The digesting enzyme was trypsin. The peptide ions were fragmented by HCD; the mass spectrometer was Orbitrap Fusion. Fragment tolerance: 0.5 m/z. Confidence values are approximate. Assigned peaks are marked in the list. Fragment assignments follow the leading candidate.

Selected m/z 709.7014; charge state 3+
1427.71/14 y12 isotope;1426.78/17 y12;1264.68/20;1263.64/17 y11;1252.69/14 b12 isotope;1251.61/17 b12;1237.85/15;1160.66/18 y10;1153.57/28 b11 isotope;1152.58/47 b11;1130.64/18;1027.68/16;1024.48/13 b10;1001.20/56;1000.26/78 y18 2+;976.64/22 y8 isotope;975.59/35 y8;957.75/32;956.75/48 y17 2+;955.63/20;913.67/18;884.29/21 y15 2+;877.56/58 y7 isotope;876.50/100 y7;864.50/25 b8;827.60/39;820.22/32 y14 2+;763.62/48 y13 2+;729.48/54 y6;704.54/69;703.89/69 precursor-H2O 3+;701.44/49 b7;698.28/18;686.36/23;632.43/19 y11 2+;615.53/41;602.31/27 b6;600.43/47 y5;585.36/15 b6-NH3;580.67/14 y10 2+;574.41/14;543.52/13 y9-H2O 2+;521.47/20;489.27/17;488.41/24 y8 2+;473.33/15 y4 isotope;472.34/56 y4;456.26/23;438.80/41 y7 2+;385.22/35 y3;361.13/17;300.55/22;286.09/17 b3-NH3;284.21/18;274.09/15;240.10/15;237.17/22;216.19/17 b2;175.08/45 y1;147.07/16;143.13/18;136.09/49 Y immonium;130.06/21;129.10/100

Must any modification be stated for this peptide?
No, there is none to report.

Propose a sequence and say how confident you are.
KSSGEIVYCGQVFEKSPLR - very strong, 99%